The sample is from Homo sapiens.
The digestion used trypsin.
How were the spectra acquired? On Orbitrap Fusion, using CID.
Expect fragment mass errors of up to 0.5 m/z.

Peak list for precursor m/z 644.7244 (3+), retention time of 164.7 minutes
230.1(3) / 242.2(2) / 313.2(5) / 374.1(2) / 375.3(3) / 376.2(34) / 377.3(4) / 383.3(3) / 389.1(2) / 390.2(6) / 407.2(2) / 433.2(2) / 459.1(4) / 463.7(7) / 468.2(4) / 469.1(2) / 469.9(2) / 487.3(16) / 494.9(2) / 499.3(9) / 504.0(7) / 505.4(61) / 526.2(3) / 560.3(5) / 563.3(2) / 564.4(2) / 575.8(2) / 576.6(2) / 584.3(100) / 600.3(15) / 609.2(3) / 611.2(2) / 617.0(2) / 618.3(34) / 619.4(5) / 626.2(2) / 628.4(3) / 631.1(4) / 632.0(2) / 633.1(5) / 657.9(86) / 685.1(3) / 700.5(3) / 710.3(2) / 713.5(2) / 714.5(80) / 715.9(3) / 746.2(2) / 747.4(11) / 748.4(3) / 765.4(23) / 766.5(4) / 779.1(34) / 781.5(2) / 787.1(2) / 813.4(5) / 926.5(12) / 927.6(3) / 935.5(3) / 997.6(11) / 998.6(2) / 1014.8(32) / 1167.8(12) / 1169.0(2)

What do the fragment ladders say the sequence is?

The precursor has m/z 644.7244 and charge 3+, which gives a neutral mass of 1931.151 Da.

y ladder as read from the C-terminus, with water plus a proton (19.018) as the base:
y1 376.2: +357.2 = K(+229.16)
y2 505.4: +129.2 = E
y3 618.3: +112.9 = L/I
y4 765.4: +147.1 = F
y 935.5: +170.1 = a gap that fits A + V, or G + L/I (order open)
What is left from the last y ion to MH+: 996.7 = a gap, not read here

Series: b; read from: N-terminus; start: a proton (1.007):
b 700.5: +699.5 = a gap that fits K(+229.16) + L/I, after taking off the terminal +229.16 (order open)
b 813.4: +112.9 = L/I
b 926.5: +113.1 = L/I
b 997.6: +71.1 = A
b 1167.8: +170.2 = a gap that fits A + V, or G + L/I (order open)

What the steps support is {699.5}LLA{170.2}FLEK[TMT6plex]; they leave the rest open. I and L are not distinguished.

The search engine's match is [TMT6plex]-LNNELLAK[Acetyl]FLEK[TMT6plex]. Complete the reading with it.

699.5: [TMT6plex]-LNNE, 699.375 by calculation
170.2: K[Acetyl], 170.106 by calculation
Whole peptide: calculated 1931.150 Da, measured 1931.151.

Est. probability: 99%
What each peak is: {"376.2": "y1", "505.4": "y2", "618.3": "y3", "765.4": "y4", "383.3": "y4²⁺", "935.5": "y5", "504.0": "y6²⁺", "560.3": "y7²⁺", "617.0": "y8²⁺", "700.5": "b4", "813.4": "b5", "926.5": "b6", "463.7": "b6²⁺", "997.6": "b7", "499.3": "b7²⁺", "1167.8": "b8", "584.3": "b8²⁺", "657.9": "b9²⁺", "714.5": "b10²⁺", "779.1": "b11²⁺", "487.3": "y2-H2O", "600.3": "y3-H2O", "747.4": "y4-H2O", "377.3": "y1 isotope", "619.4": "y3 isotope", "766.5": "y4 isotope", "927.6": "b6 isotope", "998.6": "b7 isotope"}